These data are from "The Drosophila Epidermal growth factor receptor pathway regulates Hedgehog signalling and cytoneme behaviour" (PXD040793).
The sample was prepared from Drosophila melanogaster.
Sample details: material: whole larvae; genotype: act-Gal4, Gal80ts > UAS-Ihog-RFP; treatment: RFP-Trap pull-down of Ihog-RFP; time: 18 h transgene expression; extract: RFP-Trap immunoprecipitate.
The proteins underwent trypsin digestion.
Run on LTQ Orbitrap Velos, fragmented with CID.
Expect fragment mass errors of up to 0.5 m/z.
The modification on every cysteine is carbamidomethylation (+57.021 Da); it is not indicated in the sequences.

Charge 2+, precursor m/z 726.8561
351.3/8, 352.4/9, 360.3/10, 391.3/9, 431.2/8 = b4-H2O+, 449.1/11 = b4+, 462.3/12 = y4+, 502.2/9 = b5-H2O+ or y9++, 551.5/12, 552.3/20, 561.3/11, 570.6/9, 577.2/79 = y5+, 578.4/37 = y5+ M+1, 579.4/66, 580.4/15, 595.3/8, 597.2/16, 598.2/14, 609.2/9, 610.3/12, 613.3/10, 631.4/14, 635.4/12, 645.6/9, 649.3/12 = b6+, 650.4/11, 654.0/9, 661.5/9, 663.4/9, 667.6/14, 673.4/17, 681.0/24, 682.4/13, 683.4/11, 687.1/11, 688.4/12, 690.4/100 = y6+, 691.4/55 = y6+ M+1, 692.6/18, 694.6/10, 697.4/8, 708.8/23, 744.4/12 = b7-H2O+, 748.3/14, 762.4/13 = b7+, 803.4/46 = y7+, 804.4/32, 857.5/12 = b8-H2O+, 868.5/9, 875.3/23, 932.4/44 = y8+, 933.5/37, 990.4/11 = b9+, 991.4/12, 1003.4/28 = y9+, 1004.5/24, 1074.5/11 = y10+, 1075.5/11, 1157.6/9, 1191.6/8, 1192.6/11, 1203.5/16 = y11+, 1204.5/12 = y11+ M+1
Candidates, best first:
1) FTEAAELIDAESR as its M+1 isotope (prob. 99%)
Mods: none | Molecular formula: C62H98N16O24 | Theoretical neutral mass: 1450.6940 Da | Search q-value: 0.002 | Protein: Protein strawberry notch (sno, A8JUV0) | Species: Drosophila melanogaster | Precursor neutral mass: 1451.698 Da (M+1 peak)